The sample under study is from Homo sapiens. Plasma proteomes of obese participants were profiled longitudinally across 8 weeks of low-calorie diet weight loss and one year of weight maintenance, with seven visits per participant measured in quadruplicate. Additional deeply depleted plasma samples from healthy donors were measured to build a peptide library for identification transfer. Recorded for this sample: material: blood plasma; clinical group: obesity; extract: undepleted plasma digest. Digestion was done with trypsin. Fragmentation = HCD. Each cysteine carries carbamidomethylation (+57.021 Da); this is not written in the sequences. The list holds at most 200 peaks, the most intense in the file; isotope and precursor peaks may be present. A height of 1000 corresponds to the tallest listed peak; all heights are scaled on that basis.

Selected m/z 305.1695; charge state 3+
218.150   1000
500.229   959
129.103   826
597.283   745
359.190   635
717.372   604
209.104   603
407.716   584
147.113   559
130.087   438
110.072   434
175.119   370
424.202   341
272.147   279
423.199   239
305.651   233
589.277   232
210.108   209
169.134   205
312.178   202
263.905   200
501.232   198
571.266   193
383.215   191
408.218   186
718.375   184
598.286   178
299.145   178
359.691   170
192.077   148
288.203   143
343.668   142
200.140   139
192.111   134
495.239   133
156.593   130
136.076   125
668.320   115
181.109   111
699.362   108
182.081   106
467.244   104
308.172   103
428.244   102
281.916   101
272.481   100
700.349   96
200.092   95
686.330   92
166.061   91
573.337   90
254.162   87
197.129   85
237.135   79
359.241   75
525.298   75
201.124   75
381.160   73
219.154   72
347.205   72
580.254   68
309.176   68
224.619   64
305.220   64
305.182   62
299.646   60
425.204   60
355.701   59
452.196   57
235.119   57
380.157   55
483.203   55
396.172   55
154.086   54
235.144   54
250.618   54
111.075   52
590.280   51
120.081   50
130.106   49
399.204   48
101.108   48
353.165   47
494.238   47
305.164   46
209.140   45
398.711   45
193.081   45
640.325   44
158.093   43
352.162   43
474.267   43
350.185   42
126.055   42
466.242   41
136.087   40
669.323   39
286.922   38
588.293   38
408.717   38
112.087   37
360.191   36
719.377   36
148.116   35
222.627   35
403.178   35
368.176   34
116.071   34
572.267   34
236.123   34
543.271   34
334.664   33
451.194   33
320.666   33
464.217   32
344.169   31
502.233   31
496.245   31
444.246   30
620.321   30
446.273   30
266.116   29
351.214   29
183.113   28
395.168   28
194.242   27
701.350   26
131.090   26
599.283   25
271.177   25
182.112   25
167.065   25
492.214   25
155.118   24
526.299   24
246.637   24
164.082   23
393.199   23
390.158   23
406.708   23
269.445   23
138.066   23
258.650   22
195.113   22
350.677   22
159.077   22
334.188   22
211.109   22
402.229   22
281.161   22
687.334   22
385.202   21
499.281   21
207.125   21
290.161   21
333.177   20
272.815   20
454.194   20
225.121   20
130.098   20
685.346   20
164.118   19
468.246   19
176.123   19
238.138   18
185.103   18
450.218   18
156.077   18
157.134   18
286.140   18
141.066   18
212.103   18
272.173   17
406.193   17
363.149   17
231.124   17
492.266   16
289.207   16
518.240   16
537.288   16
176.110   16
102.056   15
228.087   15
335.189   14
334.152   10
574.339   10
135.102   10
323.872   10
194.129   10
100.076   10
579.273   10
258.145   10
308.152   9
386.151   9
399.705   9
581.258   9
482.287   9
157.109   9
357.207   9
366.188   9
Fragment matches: 147.113 y1, 218.150 y2, 333.177 y3, 464.217 y4, 620.321 y5, 717.372 y6, 359.190 y6 2+, 407.716 y7 2+, 272.147 y7 3+, 197.129 b2, 129.103 y1-H2O, 130.087 y1-NH3, 200.140 y2-H2O, 201.124 y2-NH3, 699.362 y6-H2O, 700.349 y6-NH3, 350.185 y6-H2O 2+, 350.677 y6-NH3 2+, 398.711 y7-H2O 2+, 399.204 y7-NH3 2+, 169.134 a2, 351.214 int(PPR), 385.202 int(PRM), 403.178 int(RMD), 500.229 int(PRMD), 571.266 int(PRMDA), 597.283 int(PPRMD), 668.320 int(PPRMDA), 101.108 K immonium, 112.087 R-NH3 immonium, 130.106 y1-H2O M+1, 131.090 y1-NH3 M+1, 148.116 y1 M+1, 219.154 y2 M+1, 272.481 y7 3+ M+1, 272.815 y7 3+ M+2, 359.691 y6 2+ M+1, 360.191 y6 2+ M+2, 399.705 y7-NH3 2+ M+1, 408.218 y7 2+ M+1, 408.717 y7 2+ M+2, 501.232 int(PRMD) M+1, 502.233 int(PRMD) M+2, 572.267 int(PRMDA) M+1, 598.286 int(PPRMD) M+1, 669.323 int(PPRMDA) M+1, 701.350 y6-NH3 M+1, 718.375 y6 M+1, 719.377 y6 M+2
What it could be:
1) VPPRMDAK	0.99
Modified residues: none; Chemical formula: C39H68N12O11S; Precursor mass error: +1.7 ppm; Matched intensity: 51%; From protein: Serotransferrin (TF, P02787); Residues whose order the peaks leave open: none